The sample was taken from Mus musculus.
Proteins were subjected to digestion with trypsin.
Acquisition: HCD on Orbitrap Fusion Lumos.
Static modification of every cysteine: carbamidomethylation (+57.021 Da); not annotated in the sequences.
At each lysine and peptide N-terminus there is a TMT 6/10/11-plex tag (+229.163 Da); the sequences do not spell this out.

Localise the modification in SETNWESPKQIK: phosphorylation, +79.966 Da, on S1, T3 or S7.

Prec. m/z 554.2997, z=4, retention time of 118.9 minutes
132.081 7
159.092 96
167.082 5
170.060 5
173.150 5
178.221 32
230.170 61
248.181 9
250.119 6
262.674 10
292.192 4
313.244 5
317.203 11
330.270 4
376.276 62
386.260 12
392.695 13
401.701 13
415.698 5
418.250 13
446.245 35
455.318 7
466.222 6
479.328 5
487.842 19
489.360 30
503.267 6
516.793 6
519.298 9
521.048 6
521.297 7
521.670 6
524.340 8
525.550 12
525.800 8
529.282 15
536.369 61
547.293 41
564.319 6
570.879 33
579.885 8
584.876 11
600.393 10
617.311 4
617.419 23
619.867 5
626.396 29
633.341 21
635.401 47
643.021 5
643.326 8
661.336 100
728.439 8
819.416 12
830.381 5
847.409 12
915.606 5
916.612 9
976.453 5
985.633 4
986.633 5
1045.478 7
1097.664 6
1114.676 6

Assigned site S7: SETNWES(ph)PKQIK. When tested against b3 at 547.293, b4 at 661.336 and b5 at 847.409, the placement at S7 holds and the placement at T3 does not. When tested against b2 at 446.245, b3 at 547.293 and b4 at 661.336, the placement at S7 holds and the placement at S1 does not.

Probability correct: 0.99
Peak identities: {"Imm-W": 159.092, "intact tag": 230.170, "b1": 317.203, "y1": 376.276, "a2": 418.250, "b2": 446.245, "PK internal": 455.318, "y4-NH3^2": 479.328, "y4^2": 487.842, "y2": 489.360, "a3": 519.298, "b3-H2O": 529.282, "y5^2": 536.369, "b3": 547.293, "y6-H3PO4^2": 570.879, "y3-NH3": 600.393, "y3": 617.419, "y6^2": 619.867, "a4": 633.341, "y7-H3PO4^2": 635.401, "b4-H2O": 643.326, "b4": 661.336, "y8-H3PO4^2": 728.439, "a5": 819.416, "b5-NH3": 830.381, "b5": 847.409, "b6": 976.453, "b7-H3PO4": 1045.478}